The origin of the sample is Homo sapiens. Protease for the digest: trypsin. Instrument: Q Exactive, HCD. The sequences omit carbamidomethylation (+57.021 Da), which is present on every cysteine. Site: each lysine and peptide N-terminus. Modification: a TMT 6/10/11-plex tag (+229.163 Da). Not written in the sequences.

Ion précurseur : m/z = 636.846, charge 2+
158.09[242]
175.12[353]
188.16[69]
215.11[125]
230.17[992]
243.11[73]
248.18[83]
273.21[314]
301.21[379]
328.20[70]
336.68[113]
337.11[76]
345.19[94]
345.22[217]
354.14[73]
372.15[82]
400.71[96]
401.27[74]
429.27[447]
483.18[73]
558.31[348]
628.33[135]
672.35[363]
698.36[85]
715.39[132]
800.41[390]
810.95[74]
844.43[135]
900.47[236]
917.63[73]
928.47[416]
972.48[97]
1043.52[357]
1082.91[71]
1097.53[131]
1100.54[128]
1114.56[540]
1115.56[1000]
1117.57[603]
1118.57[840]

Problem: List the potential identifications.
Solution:
1. AQENQQIGR: firm

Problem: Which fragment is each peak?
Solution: {"175.12": "y1", "345.22": "y3", "715.39": "y6", "844.43": "y7", "972.48": "y8", "301.21": "b1", "429.27": "b2", "558.31": "b3", "672.35": "b4", "800.41": "b5", "928.47": "b6", "158.09": "y1-NH3", "215.11": "y2-NH3", "328.20": "y3-NH3", "698.36": "y6-NH3", "273.21": "a1", "401.27": "a2", "900.47": "a6", "628.33": "prec-NH3²⁺", "243.11": "int. NQ", "354.14": "int. QEN-H2O", "372.15": "int. QEN", "230.17": "tag ion"}

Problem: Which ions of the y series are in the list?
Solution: y1, y3, y6, y7 and y8.

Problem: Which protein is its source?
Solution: Triacylglycerol hydrolase DDHD2 (DDHD2, O94830), residues 256 to 264.

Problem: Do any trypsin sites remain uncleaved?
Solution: Missed cleavages: none.